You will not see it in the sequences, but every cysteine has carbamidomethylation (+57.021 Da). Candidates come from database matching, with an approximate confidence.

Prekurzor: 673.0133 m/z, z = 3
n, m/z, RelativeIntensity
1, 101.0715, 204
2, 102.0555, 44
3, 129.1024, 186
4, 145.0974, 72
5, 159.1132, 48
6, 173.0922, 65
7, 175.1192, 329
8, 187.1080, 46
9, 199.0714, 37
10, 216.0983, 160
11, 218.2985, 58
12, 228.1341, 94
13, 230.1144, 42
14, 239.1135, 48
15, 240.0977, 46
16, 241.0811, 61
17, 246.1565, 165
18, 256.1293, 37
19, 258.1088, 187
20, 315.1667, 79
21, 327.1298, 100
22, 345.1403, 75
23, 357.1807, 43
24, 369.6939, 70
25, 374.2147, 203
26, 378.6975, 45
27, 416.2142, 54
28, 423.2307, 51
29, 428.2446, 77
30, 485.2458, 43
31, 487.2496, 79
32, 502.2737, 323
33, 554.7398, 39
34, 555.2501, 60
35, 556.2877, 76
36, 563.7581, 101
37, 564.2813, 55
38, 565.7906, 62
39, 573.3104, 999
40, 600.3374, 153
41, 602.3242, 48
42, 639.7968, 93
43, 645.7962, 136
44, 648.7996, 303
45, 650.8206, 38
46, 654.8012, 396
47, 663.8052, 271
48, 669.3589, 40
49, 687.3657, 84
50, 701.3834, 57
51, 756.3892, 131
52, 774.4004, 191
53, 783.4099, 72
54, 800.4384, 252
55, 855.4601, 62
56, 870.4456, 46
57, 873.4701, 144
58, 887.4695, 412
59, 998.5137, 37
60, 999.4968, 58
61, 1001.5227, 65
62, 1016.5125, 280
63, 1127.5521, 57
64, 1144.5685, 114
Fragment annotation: imm. Q = 101.0715; imm. E = 102.0555; a2 = 145.0974; internal SV-CO = 159.1132; b2 = 173.0922; y1 = 175.1192; internal SV = 187.1080; internal SQ = 216.0983; internal VQ = 228.1341; internal QE-CO = 230.1144; internal QE-H2O = 240.0977; y2 = 246.1565; internal QE = 258.1088; internal AKD = 315.1667; internal QES-H2O = 327.1298; internal QES = 345.1403; y3 = 374.2147; b8-H2O++ = 378.6975; b4 = 416.2142; y4-NH3 = 485.2458; b5 = 487.2496; y4 = 502.2737; y5-NH3 = 556.2877; y10-NH3++ = 564.2813; b11++ = 565.7906; y5 = 573.3104; b6 = 600.3374; b7-H2O = 669.3589; b7 = 687.3657; b8-H2O = 756.3892; b8 = 774.4004; y7-NH3 = 783.4099; y7 = 800.4384; b9-H2O = 855.4601; y8-NH3 = 870.4456; b9 = 873.4701; y8 = 887.4695; b10 = 1001.5227; y9 = 1016.5125; y10-NH3 = 1127.5521; y10 = 1144.5685
Proposed sequence: TAKDALSSVQESQVAQQAR - almost certain
Modified residues: none | Chemical formula: C82H141N27O32 | Share of listed intensity explained: 72% | Protein match: Apolipoprotein C-III (APOC3, P02656) | Order taken from the database: T1-A2, K3-D4, Q13-V14

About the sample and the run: Sample from Homo sapiens. Sample conditions: material: HDL from plasma; clinical group: healthy control (potential kidney donor). Proteins were proteolysed with trypsin. Instrument: Q Exactive.